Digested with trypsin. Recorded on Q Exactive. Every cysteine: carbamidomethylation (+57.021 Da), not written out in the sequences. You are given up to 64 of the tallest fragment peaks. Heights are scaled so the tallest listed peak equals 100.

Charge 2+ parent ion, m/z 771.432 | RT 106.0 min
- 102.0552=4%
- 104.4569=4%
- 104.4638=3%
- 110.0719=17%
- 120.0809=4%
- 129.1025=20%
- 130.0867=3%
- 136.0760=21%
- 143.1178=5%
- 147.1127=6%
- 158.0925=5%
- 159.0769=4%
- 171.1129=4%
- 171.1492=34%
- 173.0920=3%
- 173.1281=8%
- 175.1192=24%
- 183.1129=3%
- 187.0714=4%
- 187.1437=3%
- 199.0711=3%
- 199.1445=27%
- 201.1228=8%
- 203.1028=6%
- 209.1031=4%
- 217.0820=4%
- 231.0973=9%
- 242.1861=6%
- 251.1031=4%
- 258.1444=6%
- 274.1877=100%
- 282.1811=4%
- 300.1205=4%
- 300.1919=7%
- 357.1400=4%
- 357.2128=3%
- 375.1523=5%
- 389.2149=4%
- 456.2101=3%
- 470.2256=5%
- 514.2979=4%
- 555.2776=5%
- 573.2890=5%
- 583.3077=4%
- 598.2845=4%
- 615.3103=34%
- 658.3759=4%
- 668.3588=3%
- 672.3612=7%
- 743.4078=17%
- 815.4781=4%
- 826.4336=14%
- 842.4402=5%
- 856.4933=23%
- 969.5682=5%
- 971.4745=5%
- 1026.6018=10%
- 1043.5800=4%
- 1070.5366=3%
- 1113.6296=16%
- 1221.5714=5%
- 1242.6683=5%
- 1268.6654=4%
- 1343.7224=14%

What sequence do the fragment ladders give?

With m/z 771.432 and charge 2+, the precursor has a neutral mass of 1540.849 Da.

In the y series, reading runs from the C-terminus and begins at water plus a proton (19.018):
y1 175.1192: +156.1014 = R
y2 274.1877: +99.0685 = V
y3 389.2149: +115.0272 = D
y5 615.3103: +226.0954 = a gap that could be E + P
y6 743.4078: +128.0975 = K
y7 856.4933: +113.0855 = L/I
y8 969.5682: +113.0749 = L/I
y9 1026.6018: +57.0336 = G
y10 1113.6296: +87.0278 = S
y11 1242.6683: +129.0387 = E
y12 1343.7224: +101.0541 = T
Taking the last y ion from MH+ leaves 198.13 = possibly V + V

We read the b series from the N-terminus, starting from a proton (1.007):
b2 199.1445: +198.1372 = possibly V + V
b3 300.1919: +101.0474 = T
b 573.2890: +273.0971 = a gap that could be C(+57.02) + L/I, or S + W
b 1268.6654: +695.3764 = an unassigned stretch
Subtract the last b ion from the whole peptide (MH+, less water): 255.18 = a gap that could be R + V

That gives [198.1372]TESGLLK[226.0954]DVR; these steps do not settle the rest. Each L may be isoleucine.

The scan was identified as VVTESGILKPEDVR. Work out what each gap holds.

- VV: calculated 198.137, observed 198.1372
- PE: calculated 226.095, observed 226.0954
Peptide mass: 1540.846 Da (calculated).

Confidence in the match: firm, 99%
Annotation:
ion	m/z
E immonium	102.0552
internal-GI-CO	143.1178
y1-NH3	158.0925
internal-GI	171.1129
a2	171.1492
internal-VT-CO	173.1281
y1	175.1192
internal-VT-H2O	183.1129
internal-ES-H2O	199.0711
b2	199.1445
internal-VT	201.1228
internal-TE-CO	203.1028
internal-ES	217.0820
internal-TE	231.0973
internal-LK	242.1861
internal-SGI	258.1444
y2	274.1877
b3-H2O	282.1811
b3	300.1919
internal-TESG	375.1523
y3	389.2149
internal-KPED	470.2256
b6-H2O	555.2776
b6	573.2890
y5-NH3	598.2845
y5	615.3103
b7-H2O	668.3588
y12^2	672.3612
y6	743.4078
y7	856.4933
y8	969.5682
y9	1026.6018
y10	1113.6296
y11	1242.6683
b12	1268.6654
y12	1343.7224